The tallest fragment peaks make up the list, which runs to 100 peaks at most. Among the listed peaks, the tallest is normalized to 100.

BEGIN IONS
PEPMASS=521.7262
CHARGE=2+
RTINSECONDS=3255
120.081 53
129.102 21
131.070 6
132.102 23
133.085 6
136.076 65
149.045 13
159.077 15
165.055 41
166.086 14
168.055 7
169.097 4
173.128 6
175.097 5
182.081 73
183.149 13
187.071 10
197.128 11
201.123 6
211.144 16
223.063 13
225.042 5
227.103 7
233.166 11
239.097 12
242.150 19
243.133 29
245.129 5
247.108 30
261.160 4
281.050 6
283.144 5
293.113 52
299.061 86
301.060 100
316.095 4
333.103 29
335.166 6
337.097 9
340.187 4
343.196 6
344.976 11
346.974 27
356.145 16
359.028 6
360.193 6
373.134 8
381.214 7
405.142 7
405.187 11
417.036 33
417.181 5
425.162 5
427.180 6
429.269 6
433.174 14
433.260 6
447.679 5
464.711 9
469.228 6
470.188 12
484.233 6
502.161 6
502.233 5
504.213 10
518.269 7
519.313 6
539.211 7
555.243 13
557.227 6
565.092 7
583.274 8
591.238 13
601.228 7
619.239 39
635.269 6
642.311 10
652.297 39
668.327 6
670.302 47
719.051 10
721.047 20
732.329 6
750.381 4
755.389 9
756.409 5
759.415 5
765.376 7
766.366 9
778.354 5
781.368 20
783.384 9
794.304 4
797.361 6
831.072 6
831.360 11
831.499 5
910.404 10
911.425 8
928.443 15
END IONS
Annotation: y1 +Y (182.08), b2 +DA (187.07), b4 +GE (373.13), b6 +M[Oxidation]V (619.24), b7 +I (732.33), y2-H2O (293.11), y5-H2O (652.30), b5-H2O (502.16), b6-CH4SO (555.24), b6-H2O (601.23), b7-CH4SO (668.33), b8-CH4SO (797.36), a2 (159.08), M[Oxidation]VI internal (360.19), AGEM[Oxidation] internal (405.14), GEM[Oxidation]V internal (433.17), imm Y (136.08)
Candidates: {"DAGEM[Oxidation]VIEY": "99%"}
Modified residues: oxidation on M5
Elemental formula: C44H67N9O18S
Theoretical neutral mass: 1041.4325 Da
Matched intensity: 25%
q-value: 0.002
Order not shown by the fragments: D1-A2, G3-E4, M5-V6
Probably co-isolated: IPEENSIQL, charge 2, m/z 521.78; its peaks: y1 (132.10), b2 (211.14), b3 (340.19), b4 (469.23), b5 (583.27), b6 (670.30), b7 (783.38)

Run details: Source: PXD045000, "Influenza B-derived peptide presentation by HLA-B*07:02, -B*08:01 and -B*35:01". The biological source of the sample is Homo sapiens. These peptides were analyzed without prior protease digestion. Analysis was carried out on Q Exactive.